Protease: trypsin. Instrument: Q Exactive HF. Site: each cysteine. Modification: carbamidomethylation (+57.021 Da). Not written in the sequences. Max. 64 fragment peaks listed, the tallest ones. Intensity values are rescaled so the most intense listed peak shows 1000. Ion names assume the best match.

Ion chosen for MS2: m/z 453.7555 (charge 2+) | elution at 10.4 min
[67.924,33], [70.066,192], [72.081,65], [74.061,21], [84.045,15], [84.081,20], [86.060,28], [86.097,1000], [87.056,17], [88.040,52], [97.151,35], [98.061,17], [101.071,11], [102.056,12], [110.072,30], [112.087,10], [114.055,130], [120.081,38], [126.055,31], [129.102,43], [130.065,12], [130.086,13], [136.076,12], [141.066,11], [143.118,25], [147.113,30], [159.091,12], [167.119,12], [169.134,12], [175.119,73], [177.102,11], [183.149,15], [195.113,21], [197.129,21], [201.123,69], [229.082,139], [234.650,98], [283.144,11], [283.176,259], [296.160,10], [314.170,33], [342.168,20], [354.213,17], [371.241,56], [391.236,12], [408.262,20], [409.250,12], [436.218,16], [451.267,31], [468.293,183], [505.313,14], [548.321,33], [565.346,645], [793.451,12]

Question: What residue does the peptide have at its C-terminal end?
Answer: R (arginine).

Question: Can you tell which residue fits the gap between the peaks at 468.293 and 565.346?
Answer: A difference of 97.053 is observed; it matches proline (P), residue mass 97.053.

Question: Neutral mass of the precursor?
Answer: That works out to 905.496 Da: (m/z − 1.00728) × 2.

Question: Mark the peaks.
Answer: imm P = 70.066 | imm V = 72.081 | a1 = 86.060 | imm L/I = 86.097 | imm D = 88.040 | imm R-NH3 = 112.087 | b1 = 114.055 | internal PP-CO = 167.119 | internal PV-CO = 169.134 | y1 = 175.119 | internal PP = 195.113 | internal PV = 197.129 | b2 = 229.082 | y4 2+ = 234.650 | y5 2+ = 283.176 | a3 = 314.170 | b3 = 342.168 | y3-NH3 = 354.213 | y3 = 371.241 | internal PPPV = 391.236 | y4-NH3 = 451.267 | y4 = 468.293 | y5-NH3 = 548.321 | y5 = 565.346 | y7 = 793.451

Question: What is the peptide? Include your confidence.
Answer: [Acetyl]-ADLPPPVR
Estimated probability: 0.99
Close rivals: none

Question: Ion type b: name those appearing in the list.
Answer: b1, b2 and b3.

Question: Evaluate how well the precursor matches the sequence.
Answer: The error is -0.7 ppm relative to the theoretical m/z of 453.7558.

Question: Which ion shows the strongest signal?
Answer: m/z 86.097 is labelled imm L/I, which refers to the immonium ion of leucine or isoleucine.

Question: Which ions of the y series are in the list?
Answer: y1, y3, y4, y5 and y7.